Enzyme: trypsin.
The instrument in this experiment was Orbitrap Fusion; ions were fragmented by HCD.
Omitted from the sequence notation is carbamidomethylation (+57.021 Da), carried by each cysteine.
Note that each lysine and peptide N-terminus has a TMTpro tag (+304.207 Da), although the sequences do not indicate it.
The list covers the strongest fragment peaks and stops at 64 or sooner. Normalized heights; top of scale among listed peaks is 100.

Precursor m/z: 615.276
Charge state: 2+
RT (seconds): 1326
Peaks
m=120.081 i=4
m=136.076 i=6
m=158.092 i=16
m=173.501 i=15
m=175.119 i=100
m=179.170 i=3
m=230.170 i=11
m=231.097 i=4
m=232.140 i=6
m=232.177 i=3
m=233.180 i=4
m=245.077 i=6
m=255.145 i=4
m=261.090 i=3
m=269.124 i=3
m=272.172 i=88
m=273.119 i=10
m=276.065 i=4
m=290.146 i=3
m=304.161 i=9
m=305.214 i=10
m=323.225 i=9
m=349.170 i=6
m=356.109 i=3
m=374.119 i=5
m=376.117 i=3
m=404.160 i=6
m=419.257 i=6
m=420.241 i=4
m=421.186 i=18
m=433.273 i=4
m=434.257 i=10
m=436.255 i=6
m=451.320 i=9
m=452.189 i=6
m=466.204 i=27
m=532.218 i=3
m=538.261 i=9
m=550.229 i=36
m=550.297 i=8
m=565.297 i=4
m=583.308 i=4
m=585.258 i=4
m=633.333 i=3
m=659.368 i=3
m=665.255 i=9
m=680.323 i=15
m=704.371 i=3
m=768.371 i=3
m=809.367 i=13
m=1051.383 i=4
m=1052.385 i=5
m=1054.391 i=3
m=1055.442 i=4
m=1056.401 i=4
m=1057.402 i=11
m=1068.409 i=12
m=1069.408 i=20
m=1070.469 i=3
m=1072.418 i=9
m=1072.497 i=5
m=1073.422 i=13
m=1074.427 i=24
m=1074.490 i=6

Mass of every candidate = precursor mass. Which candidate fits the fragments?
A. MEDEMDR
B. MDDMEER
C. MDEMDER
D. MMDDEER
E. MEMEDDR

Selected: A, MEDEMDR. Totals of matched b and y ions: 10 for A, 4 for B, 6 for C, 4 for D and 6 for E.

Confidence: 0.99
What each peak is: 175.12 -> y1+ | 550.23 -> y4+ | 421.19 -> y3+ | 158.09 -> y1-NH3+ | 680.32 -> b3+ | 809.37 -> b4+ | 305.21 -> tag ion | 273.12 -> y2-NH3+ | 665.26 -> y5+ | 436.26 -> b1+ | 404.16 -> y3-NH3+ | 374.12 -> int(EDE) | 565.30 -> b2+ | 1055.44 -> b6+ | 356.11 -> int(EDE-H2O) | 376.12 -> int(DEM) | 532.22 -> y4-H2O+ | 290.15 -> y2+